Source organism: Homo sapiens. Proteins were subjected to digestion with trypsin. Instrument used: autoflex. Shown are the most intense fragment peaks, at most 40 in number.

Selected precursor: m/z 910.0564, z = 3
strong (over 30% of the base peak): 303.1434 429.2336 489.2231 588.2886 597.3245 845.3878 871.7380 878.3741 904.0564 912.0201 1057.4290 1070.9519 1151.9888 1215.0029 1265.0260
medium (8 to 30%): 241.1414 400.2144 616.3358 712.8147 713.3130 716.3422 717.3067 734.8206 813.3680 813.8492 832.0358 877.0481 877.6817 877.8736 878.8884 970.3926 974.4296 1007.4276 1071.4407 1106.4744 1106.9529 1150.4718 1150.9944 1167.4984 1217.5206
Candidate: SLVESVSSS(ph)PNKESNEEEQVWHF
Probability: 80%
Alternative assignments: SLVESVSSSPNKES(ph)NEEEQVWHF, 10%
Localization is not certain.
Protein: Inorganic pyrophosphatase 2, mitochondrial (PPA2, Q9H2U2)
Residues: 309-331
Species: Homo sapiens
Neutral mass: 2727.147 Da
Ions assigned under the best match:
303.1434,y2
429.2336,b4
489.2231,y3
588.2886,y4
597.3245,b6-H2O
712.8147,b13 2+
713.3130,b13 2+ isotope
716.3422,y5
717.3067,y11 2+
813.3680,b15 2+
845.3878,y6
877.8736,b16 2+
878.3741,y14-NH3 2+
904.0564,precursor-H2O 3+
970.3926,y15 2+
974.4296,y7
1057.4290,y17 2+
1070.9519,b19 2+
1106.9529,y18 2+
1150.4718,y19 2+
1167.4984,b11
1215.0029,y20 2+
1217.5206,y9